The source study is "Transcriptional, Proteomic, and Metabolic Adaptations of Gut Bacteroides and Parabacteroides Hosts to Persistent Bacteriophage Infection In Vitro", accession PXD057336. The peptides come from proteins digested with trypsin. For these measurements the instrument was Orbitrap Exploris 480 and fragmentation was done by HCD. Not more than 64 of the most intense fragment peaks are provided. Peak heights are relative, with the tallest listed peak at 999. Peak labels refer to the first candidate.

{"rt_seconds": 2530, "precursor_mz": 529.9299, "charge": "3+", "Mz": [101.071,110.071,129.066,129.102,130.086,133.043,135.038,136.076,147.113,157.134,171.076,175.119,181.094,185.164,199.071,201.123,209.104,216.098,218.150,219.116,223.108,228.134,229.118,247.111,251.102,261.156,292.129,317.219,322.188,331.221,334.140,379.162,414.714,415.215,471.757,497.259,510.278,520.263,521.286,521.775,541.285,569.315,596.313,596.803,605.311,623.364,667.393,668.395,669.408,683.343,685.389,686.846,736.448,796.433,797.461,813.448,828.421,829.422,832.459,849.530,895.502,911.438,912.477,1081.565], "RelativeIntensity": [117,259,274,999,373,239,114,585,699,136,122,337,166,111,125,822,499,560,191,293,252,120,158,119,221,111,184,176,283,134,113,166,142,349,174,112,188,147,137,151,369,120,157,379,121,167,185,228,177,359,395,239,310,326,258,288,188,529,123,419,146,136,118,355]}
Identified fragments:
147.11,y1
218.15,y2
317.22,y3
683.34,y6
796.43,y7
895.50,y8
1081.57,y10
541.29,y10^2
605.31,y11^2
686.85,y12^2
216.10,b2
379.16,b3
129.10,y1-H2O
130.09,y1-NH3
201.12,y2-NH3
415.22,y4-NH3
596.31,y11-H2O^2
596.80,y11-NH3^2
199.07,b2-NH3
228.13,IN internal
229.12,EV internal
292.13,YQ internal
101.07,imm. Q
110.07,imm. H
136.08,imm. Y
Best candidate: TNYQGEVINHDVAK, probability 99%
PTMs: none
Calculated mass: 1586.7689 Da
Error: -0.6 ppm
Explained intensity: 50%
Peptide ends: one end was not made by the enzyme